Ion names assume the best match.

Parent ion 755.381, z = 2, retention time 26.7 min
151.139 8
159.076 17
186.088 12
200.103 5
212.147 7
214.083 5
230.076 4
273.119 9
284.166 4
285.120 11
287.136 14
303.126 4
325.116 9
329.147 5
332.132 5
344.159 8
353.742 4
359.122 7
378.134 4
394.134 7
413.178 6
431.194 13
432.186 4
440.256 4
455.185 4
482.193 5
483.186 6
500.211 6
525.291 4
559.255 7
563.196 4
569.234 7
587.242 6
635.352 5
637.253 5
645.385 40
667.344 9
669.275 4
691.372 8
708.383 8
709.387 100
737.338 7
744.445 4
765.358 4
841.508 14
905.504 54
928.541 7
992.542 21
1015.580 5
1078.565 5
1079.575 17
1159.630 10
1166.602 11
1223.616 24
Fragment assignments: 151.139 [y1], 525.291 [y4], 709.387 [y6], 905.504 [y8], 992.542 [y9], 1079.575 [y10], 1166.602 [y11], 1223.616 [y12], 159.076 [b2], 287.136 [b3], 344.159 [b4], 431.194 [b5], 645.385 [y6-CH4SO], 691.372 [y6-H2O], 841.508 [y8-CH4SO], 928.541 [y9-CH4SO], 1015.580 [y10-CH4SO], 1159.630 [y12-CH4SO], 667.344 [y13-H2O²⁺], 413.178 [b5-H2O], 500.211 [b6-H2O], 587.242 [b7-H2O], 186.088 [int. QG], 200.103 [int. AQ], 273.119 [int. QGS], 559.255 [int. PSM[Oxidation]VQ]
Candidates:
#1 SAQGSSSPVPSM[Oxidation]VQK[Label:2H(4)] | 0.99
Mods: oxidation on M12 and a SILAC label on K15; Chemical formula: C61H100[2H]4N18O24S; Calculated monoisotopic mass: 1508.7443 Da; Matched intensity: 74%; Cleavages seen: 9 of 14; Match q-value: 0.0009; From protein: Nuclear pore complex protein Nup214 (NUP214, P35658)

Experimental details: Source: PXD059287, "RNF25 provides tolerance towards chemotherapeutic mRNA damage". This one is from Homo sapiens. SILAC HAP1 lysates (RIPA, 500 mM NaCl, sonication) pooled 1:1:1, acetone precipitated, trypsin digested; diGly antibody or TiO2 enrichment, SCX fractionation, StageTips; nanoLC C18 55 cm, DDA top15 HCD on Orbitrap. Sample details: strain: HAP1; material: cells; dose: 5 µM; time: 4 hours; extract: diGly (ubiquitin remnant) peptide enrichment. Proteolysis was carried out with trypsin. These are HCD spectra acquired on Q Exactive Plus.